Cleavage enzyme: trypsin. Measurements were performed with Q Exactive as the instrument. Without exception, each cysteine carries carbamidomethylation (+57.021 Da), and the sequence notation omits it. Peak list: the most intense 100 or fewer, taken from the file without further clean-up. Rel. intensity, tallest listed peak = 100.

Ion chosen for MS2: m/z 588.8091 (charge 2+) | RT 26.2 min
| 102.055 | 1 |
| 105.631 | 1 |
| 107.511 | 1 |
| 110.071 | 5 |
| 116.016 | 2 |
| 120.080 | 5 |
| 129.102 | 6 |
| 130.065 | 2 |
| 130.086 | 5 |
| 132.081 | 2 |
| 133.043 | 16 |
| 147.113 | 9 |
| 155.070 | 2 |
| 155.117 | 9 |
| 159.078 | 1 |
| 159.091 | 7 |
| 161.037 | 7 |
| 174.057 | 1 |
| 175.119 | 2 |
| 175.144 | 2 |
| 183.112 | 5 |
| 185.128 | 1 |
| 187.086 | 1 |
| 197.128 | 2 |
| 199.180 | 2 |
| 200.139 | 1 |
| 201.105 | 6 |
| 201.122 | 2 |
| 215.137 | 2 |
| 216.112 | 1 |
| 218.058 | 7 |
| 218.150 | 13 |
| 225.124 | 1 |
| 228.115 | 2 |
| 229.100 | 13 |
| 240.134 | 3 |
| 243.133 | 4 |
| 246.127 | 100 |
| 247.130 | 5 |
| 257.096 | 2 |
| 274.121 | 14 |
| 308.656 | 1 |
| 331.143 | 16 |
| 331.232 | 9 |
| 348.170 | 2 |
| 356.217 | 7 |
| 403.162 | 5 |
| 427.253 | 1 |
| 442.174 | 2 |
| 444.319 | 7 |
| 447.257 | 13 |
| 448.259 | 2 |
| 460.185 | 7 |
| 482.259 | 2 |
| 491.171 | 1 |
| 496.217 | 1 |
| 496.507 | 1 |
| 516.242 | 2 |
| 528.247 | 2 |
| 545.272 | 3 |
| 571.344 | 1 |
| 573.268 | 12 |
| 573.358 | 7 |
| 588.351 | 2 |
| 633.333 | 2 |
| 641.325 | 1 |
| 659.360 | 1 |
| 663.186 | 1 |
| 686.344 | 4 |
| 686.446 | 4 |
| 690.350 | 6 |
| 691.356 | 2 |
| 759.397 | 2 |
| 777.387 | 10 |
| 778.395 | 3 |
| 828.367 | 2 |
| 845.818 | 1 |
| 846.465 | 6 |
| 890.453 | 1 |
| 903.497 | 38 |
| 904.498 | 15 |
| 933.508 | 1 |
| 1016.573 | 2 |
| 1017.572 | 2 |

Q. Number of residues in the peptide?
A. Length: 10 residues.

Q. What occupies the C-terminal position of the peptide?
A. Lysine, K.

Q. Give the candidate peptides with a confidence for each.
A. CLGCLELIAK
Reliability: 99%
Other contenders: none

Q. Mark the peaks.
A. 102.055: imm E; 129.102: y1-H2O; 130.086: y1-NH3; 133.043: a1; 147.113: y1; 185.128: int. IA; 200.139: y2-H2O; 201.122: y2-NH3; 215.137: int. LE-CO; 218.058: int. GC; 218.150: y2; 225.124: int. LE-H2O; 243.133: int. LE; 246.127: a2; 247.130: a2 iso1; 274.121: b2; 331.143: b3; 331.232: y3; 356.217: int. LEL; 403.162: int. CLE; 427.253: int. ELIA; 444.319: y4; 460.185: int. GCLE; 491.171: b4; 573.358: y5; 686.446: y6; 828.367: b7-H2O; 846.465: y7; 903.497: y8; 904.498: y8 iso1; 1016.573: y9; 1017.572: y9 iso1